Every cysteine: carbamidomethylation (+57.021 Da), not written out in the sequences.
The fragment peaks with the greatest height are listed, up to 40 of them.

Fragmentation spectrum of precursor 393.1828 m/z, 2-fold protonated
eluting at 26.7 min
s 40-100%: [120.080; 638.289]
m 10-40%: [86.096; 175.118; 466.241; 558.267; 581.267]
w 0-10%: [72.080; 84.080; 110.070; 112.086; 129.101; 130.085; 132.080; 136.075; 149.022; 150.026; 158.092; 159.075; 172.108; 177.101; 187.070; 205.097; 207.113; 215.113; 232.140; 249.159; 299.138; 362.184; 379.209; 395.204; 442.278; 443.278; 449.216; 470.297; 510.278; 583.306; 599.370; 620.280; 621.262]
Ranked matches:
- FGDSFGR (0.99)
Calculated mass: 784.3504 Da; Intensity explained: 70%; Bond coverage: 6 of 6; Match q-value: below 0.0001; Residues the ladder does not order: none
Peak identities: 120.080 (imm. F); 638.289 (y(6)); 466.241 (y(4)); 581.267 (y(5)); 175.118 (y(1)); 177.101 (a(2)); 205.097 (b(2)); 215.113 (y(2)-NH3); 158.092 (y(1)-NH3); 232.140 (y(2)); 379.209 (y(3)); 620.280 (y(6)-H2O); 112.086 (imm. R-NH3); 362.184 (y(3)-NH3); 449.216 (y(4)-NH3); 621.262 (y(6)-NH3)

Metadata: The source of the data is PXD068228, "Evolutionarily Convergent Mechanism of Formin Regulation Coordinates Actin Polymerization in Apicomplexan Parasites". Species sampled: Toxoplasma gondii ME49. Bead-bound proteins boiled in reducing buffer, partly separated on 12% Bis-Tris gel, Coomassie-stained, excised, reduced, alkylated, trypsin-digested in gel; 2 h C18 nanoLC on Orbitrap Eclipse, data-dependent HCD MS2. Recorded for this sample: strain: ME49; extract: in-gel tryptic digest. The protein sample was treated with trypsin for digestion. Measured on Orbitrap Eclipse.